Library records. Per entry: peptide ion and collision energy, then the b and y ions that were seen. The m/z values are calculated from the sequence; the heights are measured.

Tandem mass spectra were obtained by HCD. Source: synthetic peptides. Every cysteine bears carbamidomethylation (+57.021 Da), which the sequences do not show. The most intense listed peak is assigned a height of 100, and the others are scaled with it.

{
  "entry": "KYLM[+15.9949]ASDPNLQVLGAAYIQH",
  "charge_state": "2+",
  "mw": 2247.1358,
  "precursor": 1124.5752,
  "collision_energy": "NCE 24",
  "mz": [156.077, 284.135, 292.166, 397.219, 405.250, 552.285, 560.283, 623.322, 631.320, 639.313, 688.848, 702.357, 710.354, 745.390, 759.378, 773.900, 809.419, 825.381, 844.937, 872.462, 922.434, 926.469, 971.531, 978.996, 983.011, 1036.477, 1047.040, 1060.528, 1099.589, 1149.561, 1212.674, 1277.620, 1376.688, 1423.769, 1489.772],
  "RelativeIntensity": [26, 21, 1, 18, 5, 5, 20, 8, 18, 2, 3, 7, 7, 2, 30, 5, 9, 100, 17, 22, 2, 12, 11, 9, 9, 3, 14, 7, 9, 7, 3, 8, 6, 29, 5],
  "annotation": ["y1", "y2", "b2", "y3", "b3", "b4", "y4", "b5", "y5", "b11^2", "b12^2", "y6", "b6", "b13^2", "y7", "b14^2", "b15^2", "b7", "b16^2", "y8", "b8", "b17^2", "y9", "y18^2", "b18^2", "b9", "b19^2", "y19^2", "y10", "b10", "y11", "b11", "b12", "y13", "b13"]
}

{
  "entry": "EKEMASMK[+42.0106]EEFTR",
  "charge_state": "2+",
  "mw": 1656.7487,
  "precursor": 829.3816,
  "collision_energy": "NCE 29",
  "mz": [175.119, 258.145, 276.167, 387.187, 423.235, 518.228, 535.253, 552.278, 589.265, 681.320, 764.860, 807.338, 851.426, 977.443, 982.466, 1069.498, 1140.535, 1271.576, 1382.597, 1400.618],
  "RelativeIntensity": [9, 17, 3, 30, 12, 7, 2, 15, 10, 21, 20, 3, 31, 2, 29, 100, 72, 65, 7, 61],
  "annotation": ["y1", "b2", "y2", "b3", "y3", "b4", "y8^2", "y4", "b5", "y5", "y12^2", "b7", "y6", "b8", "y7", "y8", "y9", "y10", "b11", "y11"]
}

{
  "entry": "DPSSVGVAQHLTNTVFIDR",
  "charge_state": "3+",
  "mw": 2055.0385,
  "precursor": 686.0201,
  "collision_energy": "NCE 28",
  "mz": [175.119, 213.087, 290.146, 300.119, 387.151, 403.230, 486.219, 489.736, 543.241, 550.298, 608.328, 649.367, 672.357, 704.347, 707.875, 750.414, 757.410, 785.920, 835.455, 864.457, 878.971, 922.487, 965.505, 971.013, 1078.589, 1215.648, 1343.707, 1414.744],
  "RelativeIntensity": [12, 20, 3, 16, 11, 2, 7, 5, 7, 16, 16, 7, 7, 3, 24, 7, 14, 100, 43, 15, 46, 51, 35, 6, 15, 10, 2, 2],
  "annotation": ["y1", "b2", "y2", "b3", "b4", "y3", "b5", "b10^2", "b6", "y4", "y10^2", "y5", "y11^2", "b14^2", "y12^2", "y6", "y13^2", "y14^2", "y15^2", "y7", "y16^2", "y17^2", "y8", "y18^2", "y9", "y10", "y11", "y12"]
}

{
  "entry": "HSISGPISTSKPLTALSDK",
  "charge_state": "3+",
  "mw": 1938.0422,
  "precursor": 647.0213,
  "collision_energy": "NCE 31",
  "mz": [147.113, 225.098, 262.140, 290.148, 338.182, 346.690, 349.172, 390.206, 422.742, 425.214, 462.256, 482.236, 486.790, 533.293, 579.289, 580.830, 624.346, 634.341, 680.888, 692.373, 729.414, 739.404, 747.425, 757.925, 779.405, 801.441, 844.477, 857.983, 880.452, 896.976, 901.499, 967.484, 972.572, 1059.604, 1095.579, 1160.652, 1247.684, 1360.768],
  "RelativeIntensity": [19, 39, 12, 16, 8, 4, 20, 5, 12, 6, 9, 29, 5, 9, 3, 3, 10, 15, 2, 22, 8, 4, 6, 11, 9, 19, 100, 17, 7, 4, 21, 9, 9, 10, 4, 6, 11, 2],
  "annotation": ["y1", "b2", "y2", "b6^2", "b3", "b7^2", "y3", "b8^2", "y8^2", "b4", "y4", "b5", "y9^2", "y5", "b6", "y11^2", "y12^2", "y6", "y13^2", "b7", "y14^2", "b15^2", "y7", "y15^2", "b8", "y16^2", "y8", "y17^2", "b9", "b18^2", "y18^2", "b10", "y9", "y10", "b11", "y11", "y12", "y13"]
}